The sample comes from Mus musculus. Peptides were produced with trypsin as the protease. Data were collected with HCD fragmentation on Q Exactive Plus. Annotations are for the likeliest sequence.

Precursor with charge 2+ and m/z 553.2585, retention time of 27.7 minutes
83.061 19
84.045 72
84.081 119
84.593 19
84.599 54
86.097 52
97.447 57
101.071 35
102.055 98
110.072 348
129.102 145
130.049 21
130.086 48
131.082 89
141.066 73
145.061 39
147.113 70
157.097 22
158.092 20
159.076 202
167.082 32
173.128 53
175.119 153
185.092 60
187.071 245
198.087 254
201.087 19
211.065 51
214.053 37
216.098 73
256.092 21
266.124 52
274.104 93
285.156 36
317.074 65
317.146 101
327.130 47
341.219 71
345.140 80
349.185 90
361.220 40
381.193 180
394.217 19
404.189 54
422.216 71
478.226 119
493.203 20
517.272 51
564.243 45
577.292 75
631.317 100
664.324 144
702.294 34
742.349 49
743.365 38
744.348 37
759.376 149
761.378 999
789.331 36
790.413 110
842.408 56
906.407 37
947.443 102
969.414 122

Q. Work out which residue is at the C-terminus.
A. Residue: arginine (R).

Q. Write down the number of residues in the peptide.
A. A total of 11 residues.

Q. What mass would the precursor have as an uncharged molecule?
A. The neutral mass is 1104.502 Da, from (m/z − 1.00728) × 2.

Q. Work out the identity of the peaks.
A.
| m/z | ion |
|---|---|
| 84.045 | imm(E-H2O) |
| 102.055 | imm(E) |
| 131.082 | a2 |
| 141.066 | b2-H2O |
| 145.061 | SG internal |
| 157.097 | PS-CO internal |
| 158.092 | y1-NH3 |
| 159.076 | b2 |
| 167.082 | PS-H2O internal |
| 175.119 | y1 |
| 185.092 | PS internal |
| 187.071 | GE internal |
| 198.087 | b3-H2O |
| 216.098 | b3 |
| 256.092 | SGE-H2O internal |
| 274.104 | SGE internal |
| 317.146 | a4 |
| 327.130 | b4-H2O |
| 345.140 | b4 |
| 349.185 | y3 |
| 381.193 | y7++ |
| 478.226 | y4 |
| 577.292 | y5 |
| 664.324 | y6 |
| 743.365 | y7-H2O |
| 744.348 | y7-NH3 |
| 761.378 | y7 |
| 947.443 | y9 |

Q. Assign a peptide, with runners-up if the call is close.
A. ASGEPSVESSR
Estimated probability: 0.99

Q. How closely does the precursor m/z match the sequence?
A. That is an error of -2.1 ppm, since the calculated m/z is 553.2596.

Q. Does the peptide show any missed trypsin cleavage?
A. The peptide contains none.